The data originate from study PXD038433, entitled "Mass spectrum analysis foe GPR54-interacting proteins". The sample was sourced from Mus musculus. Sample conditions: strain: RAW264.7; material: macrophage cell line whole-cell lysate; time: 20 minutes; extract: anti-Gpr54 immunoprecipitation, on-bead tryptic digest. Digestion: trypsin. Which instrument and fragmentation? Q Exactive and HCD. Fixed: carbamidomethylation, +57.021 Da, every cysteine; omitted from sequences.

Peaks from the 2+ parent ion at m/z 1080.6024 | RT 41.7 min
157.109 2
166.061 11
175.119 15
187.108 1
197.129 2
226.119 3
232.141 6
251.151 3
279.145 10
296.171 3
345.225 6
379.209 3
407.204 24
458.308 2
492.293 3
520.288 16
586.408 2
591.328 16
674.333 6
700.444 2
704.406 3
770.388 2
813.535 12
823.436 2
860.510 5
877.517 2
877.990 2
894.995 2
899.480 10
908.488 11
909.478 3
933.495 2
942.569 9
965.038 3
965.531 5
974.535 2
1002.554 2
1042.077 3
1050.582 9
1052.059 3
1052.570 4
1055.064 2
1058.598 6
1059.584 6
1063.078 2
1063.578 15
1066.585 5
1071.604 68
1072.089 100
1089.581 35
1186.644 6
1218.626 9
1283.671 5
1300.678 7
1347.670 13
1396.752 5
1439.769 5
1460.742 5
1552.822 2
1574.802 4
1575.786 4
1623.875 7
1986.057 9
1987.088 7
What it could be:
1) [+27.9949]-HLQLAIRNDEELNKLLGR, 85%
Mods: formylation on the N-terminus; Formula: C93H158N30O29; Matched intensity: 83%; Bond coverage: 17 of 17; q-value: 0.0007; Order not fixed by the main ion series: none
Peak annotations: y1-H2O (157.109), b1 (166.061), y1 (175.119), y2 (232.141), a2 (251.151), b2 (279.145), y3 (345.225), a3 (379.209), b3 (407.204), y4 (458.308), a4 (492.293), b4 (520.288), y5 (586.408), b5 (591.328), b11^2+ (674.333), y6 (700.444), b6 (704.406), y7 (813.535), b7 (860.510), y15^2+ (877.517), b15-H2O^2+ (899.480), b15^2+ (908.488), y8 (942.569), b16^2+ (965.038), b16^2+ iso1 (965.531), b8 (974.535), y9 (1071.604), precursor-NH3^2+ (1072.089), b9 (1089.581), y10 (1186.644), b10 (1218.626), y11-NH3 (1283.671), y11 (1300.678), b11 (1347.670), y12-NH3 (1439.769), b12 (1460.742), y13-NH3 (1552.822), b13 (1574.802), y14-NH3 (1623.875), b17 (1986.057)